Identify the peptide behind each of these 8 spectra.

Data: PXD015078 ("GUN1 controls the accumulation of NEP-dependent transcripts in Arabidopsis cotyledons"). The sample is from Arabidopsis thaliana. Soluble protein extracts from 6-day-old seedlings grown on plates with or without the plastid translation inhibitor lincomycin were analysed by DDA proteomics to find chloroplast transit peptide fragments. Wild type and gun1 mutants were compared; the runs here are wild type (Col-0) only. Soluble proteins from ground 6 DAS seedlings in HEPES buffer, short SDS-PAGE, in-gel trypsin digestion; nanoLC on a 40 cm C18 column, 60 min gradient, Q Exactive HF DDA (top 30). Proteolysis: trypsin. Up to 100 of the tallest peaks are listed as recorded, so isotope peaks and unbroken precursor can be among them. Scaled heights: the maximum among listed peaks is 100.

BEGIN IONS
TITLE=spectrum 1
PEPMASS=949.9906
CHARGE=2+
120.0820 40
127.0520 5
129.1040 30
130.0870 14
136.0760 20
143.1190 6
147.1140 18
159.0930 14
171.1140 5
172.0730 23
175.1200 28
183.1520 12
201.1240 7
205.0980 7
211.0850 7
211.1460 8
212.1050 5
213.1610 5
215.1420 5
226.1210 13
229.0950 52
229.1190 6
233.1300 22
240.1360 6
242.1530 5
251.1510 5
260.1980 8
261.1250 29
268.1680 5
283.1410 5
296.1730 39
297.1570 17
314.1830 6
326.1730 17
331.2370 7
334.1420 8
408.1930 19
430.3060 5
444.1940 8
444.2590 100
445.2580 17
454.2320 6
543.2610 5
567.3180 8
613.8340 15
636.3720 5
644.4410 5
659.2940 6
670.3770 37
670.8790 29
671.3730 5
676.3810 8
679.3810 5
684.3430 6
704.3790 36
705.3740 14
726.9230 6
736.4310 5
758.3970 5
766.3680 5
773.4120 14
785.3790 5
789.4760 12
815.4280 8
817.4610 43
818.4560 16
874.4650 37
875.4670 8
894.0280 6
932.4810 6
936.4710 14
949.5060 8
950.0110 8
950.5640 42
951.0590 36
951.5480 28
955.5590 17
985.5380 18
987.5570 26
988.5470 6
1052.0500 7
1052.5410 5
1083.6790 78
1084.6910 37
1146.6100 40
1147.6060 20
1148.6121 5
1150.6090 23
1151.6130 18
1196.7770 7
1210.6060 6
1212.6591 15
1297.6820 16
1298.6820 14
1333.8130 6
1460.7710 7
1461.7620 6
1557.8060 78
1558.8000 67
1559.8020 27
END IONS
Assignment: GNGIPYFYLTTLDPTAR
Match confidence: 99%
Bond coverage: 11 of 16; Measured neutral mass: 1897.967 Da; Residues whose order the peaks leave open: G1-N2, T11-D13, P14-A16
Ions assigned: 120.0820 -> imm F, 136.0760 -> imm Y, 172.0730 -> b2, 175.1200 -> y1, 211.0850 -> b3-H2O, 229.0950 -> b3, 268.1680 -> internal GIP, 326.1730 -> internal LDP, 408.1930 -> internal PYF, 444.2590 -> y4, 445.2580 -> y4 13C, 684.3430 -> internal PYFYL, 773.4120 -> y7, 874.4650 -> y8, 875.4670 -> y8 13C, 987.5570 -> y9, 1150.6090 -> y10, 1151.6130 -> y10 13C, 1210.6060 -> b11-NH3, 1297.6820 -> y11, 1298.6820 -> y11 13C, 1460.7710 -> y12, 1461.7620 -> y12 13C, 1557.8060 -> y13, 1558.8000 -> y13 13C, 1559.8020 -> y13 13C2

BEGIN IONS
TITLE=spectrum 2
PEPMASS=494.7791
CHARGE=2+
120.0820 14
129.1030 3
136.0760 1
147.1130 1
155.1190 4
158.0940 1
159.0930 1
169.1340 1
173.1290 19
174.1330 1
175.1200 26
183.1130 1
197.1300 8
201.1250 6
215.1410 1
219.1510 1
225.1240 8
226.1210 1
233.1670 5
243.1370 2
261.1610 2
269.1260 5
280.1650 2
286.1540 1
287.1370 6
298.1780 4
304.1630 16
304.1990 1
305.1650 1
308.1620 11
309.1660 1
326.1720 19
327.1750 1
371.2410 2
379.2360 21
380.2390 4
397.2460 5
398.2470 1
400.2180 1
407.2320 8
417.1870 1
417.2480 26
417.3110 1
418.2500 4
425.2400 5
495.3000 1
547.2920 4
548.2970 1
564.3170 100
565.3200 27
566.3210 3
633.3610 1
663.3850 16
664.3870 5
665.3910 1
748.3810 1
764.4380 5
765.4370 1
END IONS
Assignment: (-17.03)-QLTVFIER
Match confidence: 99%
Bond coverage: 6 of 7; Measured neutral mass: 987.544 Da; Residues whose order the peaks leave open: Q1-L2
Ions assigned: 120.0820 -> imm F, 158.0940 -> y1-NH3, 173.1290 -> internal TV-CO, 174.1330 -> internal TV-CO 13C, 175.1200 -> y1, 183.1130 -> internal TV-H2O, 197.1300 -> a2, 201.1250 -> internal TV, 215.1410 -> internal LT, 225.1240 -> b2, 233.1670 -> internal FI-CO, 243.1370 -> internal IE, 261.1610 -> internal FI, 286.1540 -> y2-H2O, 287.1370 -> y2-NH3, 298.1780 -> a3, 304.1630 -> y2, 305.1650 -> y2 13C, 308.1620 -> b3-H2O, 309.1660 -> b3-H2O 13C, 326.1720 -> b3, 327.1750 -> b3 13C, 397.2460 -> a4, 398.2470 -> a4 13C, 400.2180 -> y3-NH3, 407.2320 -> b4-H2O, 417.2480 -> y3, 418.2500 -> y3 13C, 425.2400 -> b4, 547.2920 -> y4-NH3, 548.2970 -> y4-NH3 13C, 564.3170 -> y4, 565.3200 -> y4 13C, 566.3210 -> y4 13C2, 663.3850 -> y5, 664.3870 -> y5 13C, 665.3910 -> y5 13C2, 764.4380 -> y6, 765.4370 -> y6 13C

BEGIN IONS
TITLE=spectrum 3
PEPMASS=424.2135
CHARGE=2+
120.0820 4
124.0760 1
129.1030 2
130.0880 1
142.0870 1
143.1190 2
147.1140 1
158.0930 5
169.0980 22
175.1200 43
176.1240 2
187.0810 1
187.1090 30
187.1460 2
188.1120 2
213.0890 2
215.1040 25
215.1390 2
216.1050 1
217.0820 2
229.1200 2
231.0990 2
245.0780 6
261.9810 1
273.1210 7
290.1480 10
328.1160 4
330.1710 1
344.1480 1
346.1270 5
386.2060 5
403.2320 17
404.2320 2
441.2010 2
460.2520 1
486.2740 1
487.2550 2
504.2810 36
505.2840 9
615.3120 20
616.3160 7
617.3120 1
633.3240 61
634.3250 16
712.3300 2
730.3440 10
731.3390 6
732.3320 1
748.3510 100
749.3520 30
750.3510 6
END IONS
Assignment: VDETLDR
Match confidence: 99%
Bond coverage: 6 of 6; Measured neutral mass: 846.412 Da; Residues whose order the peaks leave open: none
Ions assigned: 158.0930 -> y1-NH3, 175.1200 -> y1, 176.1240 -> y1 13C, 187.1090 -> a2, 187.1460 -> internal TL-CO, 188.1120 -> a2 13C, 213.0890 -> internal ET-H2O, 215.1040 -> b2, 215.1390 -> internal TL, 216.1050 -> b2 13C, 217.0820 -> internal DE-CO, 229.1200 -> internal LD, 231.0990 -> internal ET, 245.0780 -> internal DE, 273.1210 -> y2-NH3, 290.1480 -> y2, 328.1160 -> internal DET-H2O, 344.1480 -> b3, 346.1270 -> internal DET, 386.2060 -> y3-NH3, 403.2320 -> y3, 404.2320 -> y3 13C, 486.2740 -> y4-H2O, 487.2550 -> y4-NH3, 504.2810 -> y4, 505.2840 -> y4 13C, 615.3120 -> y5-H2O, 616.3160 -> y5-H2O 13C, 633.3240 -> y5, 634.3250 -> y5 13C, 730.3440 -> y6-H2O, 748.3510 -> y6, 749.3520 -> y6 13C, 750.3510 -> y6 13C2

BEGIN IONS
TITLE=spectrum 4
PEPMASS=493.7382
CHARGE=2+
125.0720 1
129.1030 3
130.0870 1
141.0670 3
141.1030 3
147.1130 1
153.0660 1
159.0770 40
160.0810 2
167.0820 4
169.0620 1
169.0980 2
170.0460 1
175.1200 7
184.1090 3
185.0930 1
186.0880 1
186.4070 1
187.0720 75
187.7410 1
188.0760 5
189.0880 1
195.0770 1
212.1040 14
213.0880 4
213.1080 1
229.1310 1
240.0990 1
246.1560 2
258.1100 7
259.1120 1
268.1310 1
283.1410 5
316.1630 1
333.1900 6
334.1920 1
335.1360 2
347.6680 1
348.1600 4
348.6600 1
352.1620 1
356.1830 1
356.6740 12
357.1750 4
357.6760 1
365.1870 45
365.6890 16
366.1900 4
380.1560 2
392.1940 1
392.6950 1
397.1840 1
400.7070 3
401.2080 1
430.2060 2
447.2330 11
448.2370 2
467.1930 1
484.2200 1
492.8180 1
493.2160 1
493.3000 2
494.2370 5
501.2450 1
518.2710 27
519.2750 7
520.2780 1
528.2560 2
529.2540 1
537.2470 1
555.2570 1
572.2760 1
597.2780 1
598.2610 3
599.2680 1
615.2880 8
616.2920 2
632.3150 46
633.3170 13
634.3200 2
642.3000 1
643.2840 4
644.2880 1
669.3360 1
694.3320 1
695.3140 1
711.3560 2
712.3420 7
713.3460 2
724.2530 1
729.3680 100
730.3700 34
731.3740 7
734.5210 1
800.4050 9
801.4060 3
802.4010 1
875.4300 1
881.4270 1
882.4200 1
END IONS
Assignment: DAAPNANSAR
Match confidence: 99%
Bond coverage: 8 of 9; Measured neutral mass: 985.462 Da; Residues whose order the peaks leave open: D1-A2
Ions assigned: 141.1030 -> internal AP-CO, 159.0770 -> a2, 160.0810 -> a2 13C, 169.0620 -> b2-H2O, 169.0980 -> internal AP, 175.1200 -> y1, 184.1090 -> internal PN-CO, 186.0880 -> internal NA, 187.0720 -> b2, 188.0760 -> b2 13C, 212.1040 -> internal PN, 213.1080 -> internal PN 13C, 229.1310 -> y2-NH3, 240.0990 -> b3-H2O, 246.1560 -> y2, 258.1100 -> b3, 259.1120 -> b3 13C, 283.1410 -> internal APN, 316.1630 -> y3-NH3, 333.1900 -> y3, 334.1920 -> y3 13C, 356.1830 -> y7-H2O++, 356.6740 -> y7-NH3++, 357.1750 -> y7-NH3++ 13C, 357.6760 -> y7-NH3++ 13C2, 365.1870 -> y7++, 365.6890 -> y7++ 13C, 366.1900 -> y7++ 13C2, 392.1940 -> y8-NH3++, 392.6950 -> y8-NH3++ 13C, 397.1840 -> internal PNAN, 400.7070 -> y8++, 401.2080 -> y8++ 13C, 430.2060 -> y4-NH3, 447.2330 -> y4, 448.2370 -> y4 13C, 484.2200 -> internal PNANS, 501.2450 -> y5-NH3, 518.2710 -> y5, 519.2750 -> y5 13C, 520.2780 -> y5 13C2, 555.2570 -> internal PNANSA, 615.2880 -> y6-NH3, 616.2920 -> y6-NH3 13C, 632.3150 -> y6, 633.3170 -> y6 13C, 634.3200 -> y6 13C2, 711.3560 -> y7-H2O, 712.3420 -> y7-NH3, 713.3460 -> y7-NH3 13C, 729.3680 -> y7, 730.3700 -> y7 13C, 731.3740 -> y7 13C2, 800.4050 -> y8, 801.4060 -> y8 13C

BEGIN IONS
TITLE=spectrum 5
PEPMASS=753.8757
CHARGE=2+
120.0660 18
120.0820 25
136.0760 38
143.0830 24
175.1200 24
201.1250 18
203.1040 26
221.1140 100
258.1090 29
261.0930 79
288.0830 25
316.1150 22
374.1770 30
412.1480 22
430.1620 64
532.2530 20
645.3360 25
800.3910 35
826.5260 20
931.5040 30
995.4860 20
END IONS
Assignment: AADGDIVSAIMELTT
Match confidence: 90%
Bond coverage: 6 of 14; Measured neutral mass: 1505.737 Da; Residues whose order the peaks leave open: G4-D5, I6-A9, I10-L13
Ions assigned: 120.0660 -> y1, 143.0830 -> b2, 203.1040 -> y2-H2O, 221.1140 -> y2, 258.1090 -> b3, 261.0930 -> internal ME, 288.0830 -> internal DGD, 374.1770 -> internal IME, 412.1480 -> b5-H2O, 430.1620 -> b5, 800.3910 -> b9

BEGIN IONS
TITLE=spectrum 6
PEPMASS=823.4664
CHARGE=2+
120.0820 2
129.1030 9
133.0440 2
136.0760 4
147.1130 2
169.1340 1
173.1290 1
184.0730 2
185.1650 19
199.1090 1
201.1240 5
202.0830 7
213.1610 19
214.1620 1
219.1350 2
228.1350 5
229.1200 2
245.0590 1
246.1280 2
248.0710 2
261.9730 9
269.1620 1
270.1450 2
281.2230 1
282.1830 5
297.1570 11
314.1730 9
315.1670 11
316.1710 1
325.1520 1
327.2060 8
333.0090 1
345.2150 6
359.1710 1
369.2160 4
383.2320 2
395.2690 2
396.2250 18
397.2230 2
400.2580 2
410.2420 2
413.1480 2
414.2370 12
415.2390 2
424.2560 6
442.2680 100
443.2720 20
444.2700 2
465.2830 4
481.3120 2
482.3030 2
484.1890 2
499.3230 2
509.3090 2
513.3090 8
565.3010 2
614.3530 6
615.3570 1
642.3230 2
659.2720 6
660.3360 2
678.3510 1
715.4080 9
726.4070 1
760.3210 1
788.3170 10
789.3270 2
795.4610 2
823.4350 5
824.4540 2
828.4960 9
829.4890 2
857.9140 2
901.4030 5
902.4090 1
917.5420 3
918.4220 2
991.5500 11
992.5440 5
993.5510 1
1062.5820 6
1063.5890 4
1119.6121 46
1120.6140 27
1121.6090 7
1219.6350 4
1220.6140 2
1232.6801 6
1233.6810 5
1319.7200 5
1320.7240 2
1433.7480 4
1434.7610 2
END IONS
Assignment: VLNSIGAYLTTAPPTK
Match confidence: 99%
Bond coverage: 13 of 15; Measured neutral mass: 1644.918 Da; Residues whose order the peaks leave open: V1-L2, P14-T15
Ions assigned: 129.1030 -> y1-H2O, 136.0760 -> imm Y, 147.1130 -> y1, 173.1290 -> internal SI-CO, 184.0730 -> internal NS-H2O, 185.1650 -> a2, 199.1090 -> internal PT, 201.1240 -> internal SI, 202.0830 -> internal NS, 213.1610 -> b2, 214.1620 -> b2 13C, 228.1350 -> internal LN, 270.1450 -> internal TAP, 297.1570 -> internal LNS-H2O, 315.1670 -> internal LNS, 316.1710 -> internal LNS 13C, 327.2060 -> b3, 345.2150 -> y3, 396.2250 -> b4-H2O, 414.2370 -> b4, 415.2390 -> b4 13C, 424.2560 -> y4-H2O, 442.2680 -> y4, 443.2720 -> y4 13C, 509.3090 -> b5-H2O, 513.3090 -> y5, 614.3530 -> y6, 615.3570 -> y6 13C, 715.4080 -> y7, 828.4960 -> y8, 991.5500 -> y9, 1062.5820 -> y10, 1063.5890 -> y10 13C, 1119.6121 -> y11, 1120.6140 -> y11 13C, 1121.6090 -> y11 13C2, 1232.6801 -> y12, 1233.6810 -> y12 13C, 1319.7200 -> y13, 1320.7240 -> y13 13C, 1433.7480 -> y14, 1434.7610 -> y14 13C

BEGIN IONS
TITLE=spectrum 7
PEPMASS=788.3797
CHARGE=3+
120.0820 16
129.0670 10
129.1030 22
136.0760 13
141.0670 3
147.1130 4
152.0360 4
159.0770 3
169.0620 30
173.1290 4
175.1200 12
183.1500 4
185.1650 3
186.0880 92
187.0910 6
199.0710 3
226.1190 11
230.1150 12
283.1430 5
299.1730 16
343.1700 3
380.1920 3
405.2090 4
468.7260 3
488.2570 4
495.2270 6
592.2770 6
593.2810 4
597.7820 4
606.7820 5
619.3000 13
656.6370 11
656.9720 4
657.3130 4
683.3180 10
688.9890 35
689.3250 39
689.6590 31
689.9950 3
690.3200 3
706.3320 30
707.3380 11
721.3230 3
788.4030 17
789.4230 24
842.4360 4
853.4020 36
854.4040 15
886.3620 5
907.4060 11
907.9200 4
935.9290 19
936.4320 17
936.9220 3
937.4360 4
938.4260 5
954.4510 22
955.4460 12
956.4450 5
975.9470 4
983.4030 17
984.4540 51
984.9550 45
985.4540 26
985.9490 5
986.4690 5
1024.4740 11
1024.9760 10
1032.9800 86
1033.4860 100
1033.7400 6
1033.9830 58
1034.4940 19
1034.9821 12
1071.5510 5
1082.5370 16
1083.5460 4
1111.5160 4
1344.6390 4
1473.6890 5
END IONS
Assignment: GQLPPGPQDEFDKTFSMNQAR
Match confidence: 99%
Bond coverage: 14 of 20; Measured neutral mass: 2362.117 Da; Residues whose order the peaks leave open: G1-Q2, P7-D9, F11-D12, N18-A20
Ions assigned: 120.0820 -> imm F, 169.0620 -> b2-NH3, 175.1200 -> y1, 186.0880 -> b2, 187.0910 -> b2 13C, 226.1190 -> internal PQ, 283.1430 -> internal GPQ, 299.1730 -> b3, 380.1920 -> internal PGPQ, 468.7260 -> y8-H2O++, 488.2570 -> y4, 592.2770 -> internal PPGPQD, 593.2810 -> internal PPGPQD 13C, 619.3000 -> y5, 688.9890 -> y18+++, 689.3250 -> y18+++ 13C, 689.6590 -> y18+++ 13C2, 689.9950 -> y18+++ 13C3, 706.3320 -> y6, 707.3380 -> y6 13C, 853.4020 -> y7, 854.4040 -> y7 13C, 907.4060 -> y15++, 935.9290 -> y16++, 936.4320 -> y16++ 13C, 938.4260 -> b17++, 954.4510 -> y8, 955.4460 -> y8 13C, 956.4450 -> y8 13C2, 975.9470 -> y17-NH3++, 984.4540 -> y17++, 984.9550 -> y17++ 13C, 985.4540 -> y17++ 13C2, 985.9490 -> y17++ 13C3, 1024.4740 -> y18-NH3++, 1024.9760 -> y18-NH3++ 13C, 1032.9800 -> y18++, 1033.4860 -> y18++ 13C, 1033.9830 -> y18++ 13C2, 1082.5370 -> y9, 1083.5460 -> y9 13C, 1344.6390 -> y11, 1473.6890 -> y12

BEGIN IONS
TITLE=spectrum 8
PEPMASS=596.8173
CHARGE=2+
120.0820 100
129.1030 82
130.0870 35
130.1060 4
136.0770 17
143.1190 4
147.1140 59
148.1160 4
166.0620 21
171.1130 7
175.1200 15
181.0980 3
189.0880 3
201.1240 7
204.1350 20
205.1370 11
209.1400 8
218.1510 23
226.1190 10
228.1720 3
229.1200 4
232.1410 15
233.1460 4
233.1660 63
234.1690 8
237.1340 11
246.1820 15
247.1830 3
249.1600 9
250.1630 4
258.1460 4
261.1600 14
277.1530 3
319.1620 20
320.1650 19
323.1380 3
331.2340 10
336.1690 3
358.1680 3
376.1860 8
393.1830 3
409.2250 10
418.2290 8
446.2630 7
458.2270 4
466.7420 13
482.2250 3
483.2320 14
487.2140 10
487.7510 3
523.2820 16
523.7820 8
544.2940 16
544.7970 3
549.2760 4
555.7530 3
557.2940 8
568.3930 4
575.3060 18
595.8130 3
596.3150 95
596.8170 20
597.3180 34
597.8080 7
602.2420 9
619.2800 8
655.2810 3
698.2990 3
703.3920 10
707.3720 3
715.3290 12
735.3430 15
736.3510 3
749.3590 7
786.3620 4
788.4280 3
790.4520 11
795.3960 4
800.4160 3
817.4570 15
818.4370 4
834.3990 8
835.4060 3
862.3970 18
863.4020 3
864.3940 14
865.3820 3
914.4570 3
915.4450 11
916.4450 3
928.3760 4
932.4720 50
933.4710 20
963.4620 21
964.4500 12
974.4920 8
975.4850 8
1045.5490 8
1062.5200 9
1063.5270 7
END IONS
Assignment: FLDNKEDIAK
Match confidence: 99%
Bond coverage: 9 of 9; Measured neutral mass: 1191.620 Da; Residues whose order the peaks leave open: none
Ions assigned: 120.0820 -> imm F, 129.1030 -> y1-H2O, 130.0870 -> y1-NH3, 130.1060 -> y1-H2O 13C, 147.1140 -> y1, 148.1160 -> y1 13C, 201.1240 -> y2-NH3, 218.1510 -> y2, 229.1200 -> internal LD, 233.1660 -> a2, 234.1690 -> a2 13C, 258.1460 -> internal KE, 261.1600 -> b2, 331.2340 -> y3, 376.1860 -> b3, 409.2250 -> y7++, 446.2630 -> y4, 458.2270 -> y8-NH3++, 466.7420 -> y8++, 487.2140 -> internal DNKE, 523.2820 -> y9++, 523.7820 -> y9++ 13C, 557.2940 -> y5-H2O, 575.3060 -> y5, 596.8170 -> precursor++, 703.3920 -> y6, 800.4160 -> y7-NH3, 817.4570 -> y7, 834.3990 -> a7, 835.4060 -> a7 13C, 862.3970 -> b7, 863.4020 -> b7 13C, 914.4570 -> y8-H2O, 915.4450 -> y8-NH3, 916.4450 -> y8-NH3 13C, 932.4720 -> y8, 933.4710 -> y8 13C, 975.4850 -> b8, 1045.5490 -> y9